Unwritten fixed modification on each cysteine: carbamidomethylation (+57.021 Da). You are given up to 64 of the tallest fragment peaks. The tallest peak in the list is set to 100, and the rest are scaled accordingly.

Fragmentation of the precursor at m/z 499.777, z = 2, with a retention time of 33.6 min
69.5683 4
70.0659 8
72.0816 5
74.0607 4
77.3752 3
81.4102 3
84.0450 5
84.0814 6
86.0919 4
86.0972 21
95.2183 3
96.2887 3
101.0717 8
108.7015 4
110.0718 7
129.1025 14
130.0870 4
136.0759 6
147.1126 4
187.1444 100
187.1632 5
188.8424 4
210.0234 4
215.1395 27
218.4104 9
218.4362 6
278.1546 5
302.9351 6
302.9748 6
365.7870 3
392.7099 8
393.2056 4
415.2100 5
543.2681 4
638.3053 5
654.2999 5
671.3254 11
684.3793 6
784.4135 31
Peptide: TILQQHMK (0.99)
Modified residues: none
Chemical formula: C43H75N13O12S
Theoretical neutral mass: 997.5379 Da
Bond coverage: 6 of 7
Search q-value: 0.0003
Protein's organism: Homo sapiens
Neutral mass: 997.539 Da
Fragment annotation: y1 +K = 147.1126, y2 +M = 278.1546, y3 +H = 415.2100, y4 +Q = 543.2681, y5 +Q = 671.3254, y6 +L = 784.4135, y6++ = 392.7099, b2 +TI = 215.1395, y1-H2O = 129.1025, y1-NH3 = 130.0870, y5-NH3 = 654.2999, a1 = 74.0607, a2 = 187.1444, immonium Q-NH3 = 84.0450, immonium K-NH3 = 84.0814, immonium L/I = 86.0972, immonium Q = 101.0717, immonium H = 110.0718

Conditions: Sample: Homo sapiens. Experimental condition: strain: HEK293; material: cells; extract: FLAG immunoprecipitation. Digestion enzyme: trypsin. Precursors were fragmented using HCD; instrument: Q Exactive HF.